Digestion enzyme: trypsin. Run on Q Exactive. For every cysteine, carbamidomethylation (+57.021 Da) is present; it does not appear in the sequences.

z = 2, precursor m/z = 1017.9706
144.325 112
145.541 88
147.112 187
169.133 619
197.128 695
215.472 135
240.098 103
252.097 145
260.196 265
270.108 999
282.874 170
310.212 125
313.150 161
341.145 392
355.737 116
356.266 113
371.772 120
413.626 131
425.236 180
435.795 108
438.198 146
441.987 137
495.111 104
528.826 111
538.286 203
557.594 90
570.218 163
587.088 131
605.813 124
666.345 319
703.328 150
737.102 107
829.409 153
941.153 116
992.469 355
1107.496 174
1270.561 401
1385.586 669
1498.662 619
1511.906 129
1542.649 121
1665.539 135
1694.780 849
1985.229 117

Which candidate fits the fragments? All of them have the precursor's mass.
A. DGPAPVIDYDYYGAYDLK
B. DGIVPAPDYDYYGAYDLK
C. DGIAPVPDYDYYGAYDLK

Choice A, DGPAPVIDYDYYGAYDLK. Looking at matched b and y ions, we get 14 for A, 9 for B and 9 for C.

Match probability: 0.99
Annotation:
mz,ion
147.112,y1
169.133,internal PV-CO
197.128,internal PV
252.097,b3-H2O
260.196,y2
270.108,b3
310.212,internal PVI
313.150,a4
341.145,b4
425.236,internal PVID
438.198,b5
538.286,y4
666.345,y6
703.328,internal PVIDYD
829.409,y7
992.469,y8
1107.496,y9
1270.561,y10
1385.586,y11
1498.662,y12
1694.780,y14